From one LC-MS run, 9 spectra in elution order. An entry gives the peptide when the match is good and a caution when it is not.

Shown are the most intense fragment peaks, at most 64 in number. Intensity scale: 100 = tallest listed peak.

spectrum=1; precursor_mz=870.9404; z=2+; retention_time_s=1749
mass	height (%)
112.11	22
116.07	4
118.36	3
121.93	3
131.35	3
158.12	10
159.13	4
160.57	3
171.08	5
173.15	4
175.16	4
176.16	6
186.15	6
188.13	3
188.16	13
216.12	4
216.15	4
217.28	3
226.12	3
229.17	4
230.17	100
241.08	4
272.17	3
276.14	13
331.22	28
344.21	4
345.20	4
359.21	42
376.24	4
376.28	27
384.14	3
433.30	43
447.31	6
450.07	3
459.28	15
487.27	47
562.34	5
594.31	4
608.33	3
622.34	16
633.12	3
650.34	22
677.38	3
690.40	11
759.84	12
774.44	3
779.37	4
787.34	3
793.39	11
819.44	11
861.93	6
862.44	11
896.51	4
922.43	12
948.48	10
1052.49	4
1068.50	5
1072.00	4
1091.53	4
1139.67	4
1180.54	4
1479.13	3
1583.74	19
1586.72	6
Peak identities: 376.28 -> y1, 433.30 -> y2, 562.34 -> y3, 690.40 -> y4, 819.44 -> y5, 948.48 -> y6, 359.21 -> b1, 487.27 -> b2, 650.34 -> b3, 793.39 -> b4, 922.43 -> b5, 331.22 -> a1, 459.28 -> a2, 622.34 -> a3, 861.93 -> parent-18^2, 230.17 -> cleaved tag, 862.44 -> parent-18^2 13C
Peptide candidates:
1) [TMT6plex]-EQYE[Methyl]EEQEGK[TMT6plex], probability 90%
Precursor error: +2.5 ppm | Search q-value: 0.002 | Order not fixed by the main ion series: none

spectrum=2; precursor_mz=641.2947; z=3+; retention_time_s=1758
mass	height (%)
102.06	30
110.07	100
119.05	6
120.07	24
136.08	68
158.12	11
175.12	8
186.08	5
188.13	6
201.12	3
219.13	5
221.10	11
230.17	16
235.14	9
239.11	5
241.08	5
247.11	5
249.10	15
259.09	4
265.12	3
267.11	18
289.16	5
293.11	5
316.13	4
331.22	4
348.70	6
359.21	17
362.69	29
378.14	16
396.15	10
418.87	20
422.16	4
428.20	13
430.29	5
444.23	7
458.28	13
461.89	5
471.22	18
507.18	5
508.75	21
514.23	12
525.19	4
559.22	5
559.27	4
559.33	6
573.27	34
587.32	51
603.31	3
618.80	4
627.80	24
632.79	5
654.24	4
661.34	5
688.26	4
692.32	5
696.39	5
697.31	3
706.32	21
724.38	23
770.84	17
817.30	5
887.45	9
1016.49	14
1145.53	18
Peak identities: 120.07 -> y1, 219.13 -> y2, 359.21 -> b1, 458.28 -> b2, 587.32 -> b3, 724.38 -> b4, 362.69 -> b4^2, 887.45 -> b5, 444.23 -> b5^2, 1016.49 -> b6, 508.75 -> b6^2, 1145.53 -> b7, 573.27 -> b7^2, 706.32 -> b9^2, 770.84 -> b10^2, 102.06 -> y1-18, 201.12 -> y2-18, 632.79 -> b8-18^2, 697.31 -> b9-18^2, 331.22 -> a1, 430.29 -> a2, 559.33 -> a3, 696.39 -> a4, 239.11 -> EH-28 internal, 241.08 -> EE-18 internal, 249.10 -> EH-18 internal, 259.09 -> EE internal, 265.12 -> YE-28 internal, 267.11 -> EH internal, 293.11 -> YE internal, 378.14 -> EEH-18 internal, 396.15 -> EEH internal, 422.16 -> YEE internal, 525.19 -> EEHE internal, 559.22 -> EHYE internal, 110.07 -> immonium H, 136.08 -> immonium Y, 230.17 -> cleaved tag
Peptide candidates:
1) [TMT6plex]-EVEHYEEHEEYVT, probability 99%
Precursor error: +2.2 ppm | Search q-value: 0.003 | Order not fixed by the main ion series: H8-E9

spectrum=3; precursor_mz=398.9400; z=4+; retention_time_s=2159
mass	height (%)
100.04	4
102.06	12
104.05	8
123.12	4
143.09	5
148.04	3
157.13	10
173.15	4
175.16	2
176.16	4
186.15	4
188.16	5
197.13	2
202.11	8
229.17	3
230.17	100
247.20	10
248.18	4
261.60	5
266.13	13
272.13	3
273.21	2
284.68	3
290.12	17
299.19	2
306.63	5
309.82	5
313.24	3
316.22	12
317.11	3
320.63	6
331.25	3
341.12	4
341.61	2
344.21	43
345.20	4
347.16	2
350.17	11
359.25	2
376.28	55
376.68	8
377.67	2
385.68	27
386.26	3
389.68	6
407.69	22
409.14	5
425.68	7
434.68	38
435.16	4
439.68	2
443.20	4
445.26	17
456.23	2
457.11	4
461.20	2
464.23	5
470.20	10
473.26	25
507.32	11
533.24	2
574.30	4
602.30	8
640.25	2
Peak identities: no ion series assigned
Peptide candidates: no peptide assigned

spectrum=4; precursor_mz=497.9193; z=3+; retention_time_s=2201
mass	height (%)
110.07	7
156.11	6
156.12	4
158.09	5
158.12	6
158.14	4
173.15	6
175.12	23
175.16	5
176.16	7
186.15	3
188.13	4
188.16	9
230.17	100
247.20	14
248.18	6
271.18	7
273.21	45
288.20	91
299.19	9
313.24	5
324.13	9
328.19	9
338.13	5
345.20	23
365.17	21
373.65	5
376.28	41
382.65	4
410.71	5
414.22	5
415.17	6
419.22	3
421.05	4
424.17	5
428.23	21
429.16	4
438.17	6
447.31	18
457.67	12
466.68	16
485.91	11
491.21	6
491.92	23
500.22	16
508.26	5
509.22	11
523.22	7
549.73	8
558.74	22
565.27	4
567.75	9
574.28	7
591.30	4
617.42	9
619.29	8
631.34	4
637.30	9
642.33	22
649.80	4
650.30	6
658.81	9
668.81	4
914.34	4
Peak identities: no ion series assigned
Peptide candidates: no confident match

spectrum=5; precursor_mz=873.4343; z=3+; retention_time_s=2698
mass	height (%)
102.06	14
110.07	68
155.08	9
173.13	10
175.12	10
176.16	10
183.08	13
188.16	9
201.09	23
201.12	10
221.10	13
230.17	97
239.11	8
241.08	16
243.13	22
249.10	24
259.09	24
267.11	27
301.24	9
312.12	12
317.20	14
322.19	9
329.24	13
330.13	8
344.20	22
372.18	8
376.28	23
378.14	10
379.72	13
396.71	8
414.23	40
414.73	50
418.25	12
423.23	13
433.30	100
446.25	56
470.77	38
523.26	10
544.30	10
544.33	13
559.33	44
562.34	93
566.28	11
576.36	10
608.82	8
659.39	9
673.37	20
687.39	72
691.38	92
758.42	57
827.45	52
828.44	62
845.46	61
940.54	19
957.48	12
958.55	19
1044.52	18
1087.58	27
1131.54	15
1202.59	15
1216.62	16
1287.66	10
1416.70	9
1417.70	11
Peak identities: 376.28 -> y1, 433.30 -> y2, 562.34 -> y3, 691.38 -> y4, 828.44 -> y5, 414.73 -> y5^2, 957.48 -> y6, 1044.52 -> y7, 1131.54 -> y8, 566.28 -> y8^2, 1202.59 -> y9, 317.20 -> b1, 446.25 -> b2, 559.33 -> b3, 687.39 -> b4, 758.42 -> b5, 845.46 -> b6, 958.55 -> b7, 1087.58 -> b8, 1216.62 -> b9, 1287.66 -> b10, 1416.70 -> b11, 544.33 -> y3-18, 673.37 -> y4-18, 827.45 -> b6-18, 940.54 -> b7-18, 418.25 -> a2, 659.39 -> a4, 173.13 -> SL-28 internal, 183.08 -> EA-18 internal, 201.09 -> EA internal, 201.12 -> SL internal, 239.11 -> EH-28 internal, 241.08 -> EE-18 internal, 243.13 -> EL internal, 249.10 -> EH-18 internal, 259.09 -> EE internal, 267.11 -> EH internal, 312.12 -> EEA-18 internal, 330.13 -> EEA internal, 372.18 -> LEE internal, 102.06 -> immonium E, 110.07 -> immonium H, 230.17 -> cleaved tag, 1417.70 -> b11 13C
Peptide candidates:
1) [TMT6plex]-SELQASLEEAEASSEHEEGK[TMT6plex], probability 75%

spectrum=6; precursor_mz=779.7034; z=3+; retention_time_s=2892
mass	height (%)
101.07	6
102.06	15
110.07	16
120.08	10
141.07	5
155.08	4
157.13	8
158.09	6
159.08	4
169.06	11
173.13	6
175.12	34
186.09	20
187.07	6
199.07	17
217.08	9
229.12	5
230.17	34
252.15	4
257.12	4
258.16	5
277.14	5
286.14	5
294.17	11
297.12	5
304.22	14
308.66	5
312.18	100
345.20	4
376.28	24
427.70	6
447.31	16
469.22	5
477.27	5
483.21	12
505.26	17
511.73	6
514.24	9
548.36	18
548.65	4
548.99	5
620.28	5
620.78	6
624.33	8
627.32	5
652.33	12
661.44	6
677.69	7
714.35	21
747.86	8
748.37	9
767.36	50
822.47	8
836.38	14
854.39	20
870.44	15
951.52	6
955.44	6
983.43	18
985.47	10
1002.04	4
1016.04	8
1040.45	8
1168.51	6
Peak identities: 175.12 -> y1, 312.18 -> y2, 514.24 -> y4, 627.32 -> y5, 714.35 -> y6, 870.44 -> y8, 985.47 -> y9, 505.26 -> b2, 652.33 -> b3, 767.36 -> b4, 854.39 -> b5, 983.43 -> b6, 1040.45 -> b7, 1168.51 -> b8, 158.09 -> y1-17, 294.17 -> y2-18, 836.38 -> b5-18, 477.27 -> a2, 624.33 -> a3, 955.44 -> a6, 159.08 -> EG-28 internal, 169.06 -> EG-18 internal, 186.09 -> GQ internal, 187.07 -> EG internal, 199.07 -> SE-18 internal, 217.08 -> SE internal, 229.12 -> LD internal, 257.12 -> GQA internal, 286.14 -> LDG internal, 101.07 -> immonium Q, 102.06 -> immonium E, 110.07 -> immonium H, 120.08 -> immonium F, 230.17 -> cleaved tag
Peptide candidates:
1) [TMT6plex]-GW[Dioxidation]FDSEGQALDGVSISDHR, probability 90%
Precursor error: +0.5 ppm | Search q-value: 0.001 | Order not fixed by the main ion series: G1-W2, A9-L10, G12-V13, S16-D17

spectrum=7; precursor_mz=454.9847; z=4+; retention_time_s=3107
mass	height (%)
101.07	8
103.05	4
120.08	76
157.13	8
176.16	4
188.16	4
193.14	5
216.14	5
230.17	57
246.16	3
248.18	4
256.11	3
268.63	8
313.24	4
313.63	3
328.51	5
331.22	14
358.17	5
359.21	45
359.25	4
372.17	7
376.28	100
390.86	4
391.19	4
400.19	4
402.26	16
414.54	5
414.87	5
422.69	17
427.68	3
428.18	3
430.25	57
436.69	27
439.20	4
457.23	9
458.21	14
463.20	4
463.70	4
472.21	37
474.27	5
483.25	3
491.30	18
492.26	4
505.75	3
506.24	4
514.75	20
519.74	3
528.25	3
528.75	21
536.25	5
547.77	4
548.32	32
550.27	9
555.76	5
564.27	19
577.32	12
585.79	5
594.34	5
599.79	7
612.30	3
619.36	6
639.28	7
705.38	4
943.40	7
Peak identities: 376.28 -> y1, 491.30 -> y2, 246.16 -> y2^2, 548.32 -> y3, 619.36 -> y4, 359.21 -> b1, 430.25 -> b2, 577.32 -> b3, 705.38 -> b4, 943.40 -> b6, 359.25 -> y1-17, 474.27 -> y2-17, 547.77 -> y9-18^2, 612.30 -> y10-17^2, 331.22 -> a1, 402.26 -> a2, 101.07 -> immonium Q, 120.08 -> immonium F, 230.17 -> cleaved tag
Peptide candidates:
1) [TMT6plex]-EAFQEALAAAGDK[TMT6plex] with a calcium ion in place of two protons (+37.947 Da); the site is not settled, probability 90%

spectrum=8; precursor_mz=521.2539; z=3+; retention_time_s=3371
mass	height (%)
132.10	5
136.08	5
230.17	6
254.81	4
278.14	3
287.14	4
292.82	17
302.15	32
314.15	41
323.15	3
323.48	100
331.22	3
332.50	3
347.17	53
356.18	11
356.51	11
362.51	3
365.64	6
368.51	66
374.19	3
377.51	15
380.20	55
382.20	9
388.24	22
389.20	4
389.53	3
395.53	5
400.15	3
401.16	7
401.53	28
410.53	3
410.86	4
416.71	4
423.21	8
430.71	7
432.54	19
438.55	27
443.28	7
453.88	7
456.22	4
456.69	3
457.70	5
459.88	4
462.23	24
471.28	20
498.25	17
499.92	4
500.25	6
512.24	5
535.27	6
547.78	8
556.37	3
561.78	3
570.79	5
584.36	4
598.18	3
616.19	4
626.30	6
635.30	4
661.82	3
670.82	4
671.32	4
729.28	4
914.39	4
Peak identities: 132.10 -> y1, 914.39 -> y8, 331.22 -> b1, 388.24 -> b2, 535.27 -> b3, 729.28 -> y6-17, 471.28 -> b3-64, 584.36 -> b4-64, 499.92 -> parent-64^3, 136.08 -> immonium Y, 230.17 -> cleaved tag, 500.25 -> parent-64^3 13C
Peptide candidates:
1) [TMT6plex]-TGM[Oxidation]LPANYVEAI + a calcium ion in place of two protons (+37.947 Da) (site open), probability 35%

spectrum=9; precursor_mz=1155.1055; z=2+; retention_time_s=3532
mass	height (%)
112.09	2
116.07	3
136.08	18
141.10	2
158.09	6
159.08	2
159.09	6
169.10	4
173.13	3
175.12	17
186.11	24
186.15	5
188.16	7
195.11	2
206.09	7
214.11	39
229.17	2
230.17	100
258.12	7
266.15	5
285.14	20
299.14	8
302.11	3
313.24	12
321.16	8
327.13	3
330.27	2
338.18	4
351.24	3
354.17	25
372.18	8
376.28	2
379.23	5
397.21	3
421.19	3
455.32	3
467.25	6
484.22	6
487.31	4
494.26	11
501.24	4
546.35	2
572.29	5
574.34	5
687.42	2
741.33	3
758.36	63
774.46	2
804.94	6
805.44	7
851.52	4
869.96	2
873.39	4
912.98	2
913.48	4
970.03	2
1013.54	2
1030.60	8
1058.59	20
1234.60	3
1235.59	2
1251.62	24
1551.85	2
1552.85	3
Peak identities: 175.12 -> y1, 338.18 -> y2, 501.24 -> y3, 572.29 -> y4, 758.36 -> y5, 873.39 -> y6, 1251.62 -> y10, 1058.59 -> b7, 1551.85 -> b12, 158.09 -> y1-17, 321.16 -> y2-17, 484.22 -> y3-17, 741.33 -> y5-17, 1030.60 -> a7, 266.15 -> PPA internal, 379.23 -> PPAI internal, 397.21 -> PAID internal, 421.19 -> WAY internal, 494.26 -> K[Succinyl]PPA internal, 112.09 -> immonium R-17, 136.08 -> immonium Y, 159.09 -> immonium W, 230.17 -> cleaved tag, 1552.85 -> b12 13C
Peptide candidates:
1) [TMT6plex]-LASLSEK[Succinyl]PPAIDWAYYR, probability 35%

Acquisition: The biological material was derived from Mus musculus. Recorded for this sample: strain: C57BL/6 background; material: tibialis anterior muscle; health: mixed: healthy and Duchenne muscular dystrophy models; time: 16 weeks of age; multiplexed genotypes: wild type, mdx, mdx52 (3 mice each); fraction: IEF fraction 24. The protein sample was treated with trypsin for digestion. How were the spectra acquired? On Q Exactive, using HCD.